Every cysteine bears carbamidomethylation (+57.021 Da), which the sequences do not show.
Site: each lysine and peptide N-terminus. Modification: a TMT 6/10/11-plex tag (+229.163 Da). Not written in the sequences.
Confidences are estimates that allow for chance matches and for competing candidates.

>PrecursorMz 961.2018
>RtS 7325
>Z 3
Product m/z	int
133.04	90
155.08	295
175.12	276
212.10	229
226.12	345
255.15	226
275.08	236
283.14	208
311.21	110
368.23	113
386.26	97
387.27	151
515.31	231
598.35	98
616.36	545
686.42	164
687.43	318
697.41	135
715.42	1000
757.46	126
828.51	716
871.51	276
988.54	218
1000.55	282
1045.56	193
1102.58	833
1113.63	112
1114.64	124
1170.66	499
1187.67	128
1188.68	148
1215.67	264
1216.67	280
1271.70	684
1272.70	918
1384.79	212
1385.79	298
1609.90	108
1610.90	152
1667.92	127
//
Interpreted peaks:
y1+ 175.12
y3+ 387.27
y6+ 686.42
y7+ 757.46
y8+ 871.51
y9+ 1000.55
y10+ 1113.63
y11+ 1170.66
y12+ 1271.70
y13+ 1384.79
y16+ 1609.90
b2+ 386.26
b3+ 515.31
b4+ 616.36
b5+ 715.42
b6+ 828.51
b7+ 988.54
b8+ 1045.56
b9+ 1102.58
b10+ 1215.67
b15+ 1610.90
b4-H2O+ 598.35
b5-H2O+ 697.41
a5+ 687.43
a10+ 1187.67
internal GP 155.08
internal GPG 212.10
internal PGA 226.12
internal CGG 275.08
internal GPGA 283.14
imm C(cam) 133.04
y10+ isotope 1114.64
a10+ isotope 1188.68
b10+ isotope 1216.67
y12+ isotope 1272.70
y13+ isotope 1385.79
Likeliest peptide: GVETVICGGIGPGAITGLENAGIEVLR
Confidence in the match: very high
Alternatives: nothing close
Molecular formula: C122[13C]4H214N33[15N]O40S
Calculated mass: 2880.5582 Da
Matched intensity: 95%
Bonds covered: 20 of 26
Protein: Dinitrogenase iron-molybdenum cofactor biosynthesis protein (Dhaf_2758, B8FWH1)
Position in protein: 60-86
Taxon: Desulfitobacterium hafniense
Precursor neutral mass: 2880.584 Da

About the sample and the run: Sample species: Desulfitobacterium hafniense DCB-2. Conditions of this sample: strain: DCB-2; material: cells; extract: OFF-Gel peptide fraction; fraction: 01. Proteolysis: trypsin. Recorded with HCD fragmentation (instrument: Orbitrap Fusion Lumos).